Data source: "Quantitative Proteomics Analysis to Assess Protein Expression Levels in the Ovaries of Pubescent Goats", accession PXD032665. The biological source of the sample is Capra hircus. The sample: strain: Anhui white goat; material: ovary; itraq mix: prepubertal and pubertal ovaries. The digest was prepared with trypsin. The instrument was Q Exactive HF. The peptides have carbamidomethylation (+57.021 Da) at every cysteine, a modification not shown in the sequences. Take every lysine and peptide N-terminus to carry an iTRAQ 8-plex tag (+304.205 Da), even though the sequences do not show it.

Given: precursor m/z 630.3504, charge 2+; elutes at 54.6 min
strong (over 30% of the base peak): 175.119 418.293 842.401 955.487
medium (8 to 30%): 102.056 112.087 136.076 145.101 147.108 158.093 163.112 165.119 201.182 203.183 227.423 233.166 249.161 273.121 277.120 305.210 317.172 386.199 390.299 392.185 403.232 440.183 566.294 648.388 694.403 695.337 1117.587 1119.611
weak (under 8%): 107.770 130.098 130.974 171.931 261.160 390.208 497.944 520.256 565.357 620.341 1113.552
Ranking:
1. IFEYIDR, likely, 65%
2. IFEYLDR, unlikely, 35%
The I/L forms fit the peaks equally well.
Precursor neutral mass: 1258.686 Da
Assignments (top candidate): 175.119: y1 | 842.401: y6 | 418.293: b1 | 136.076: imm Y | 566.294: y4 | 694.403: b3 | 277.120: int. FE | 440.183: int. FEY | 112.087: imm R-NH3 | 273.121: y2-NH3 | 695.337: y5 | 386.199: y3-NH3 | 403.232: y3 | 305.210: cleaved tag | 102.056: imm E | 158.093: y1-NH3 | 390.299: a1 | 565.357: b2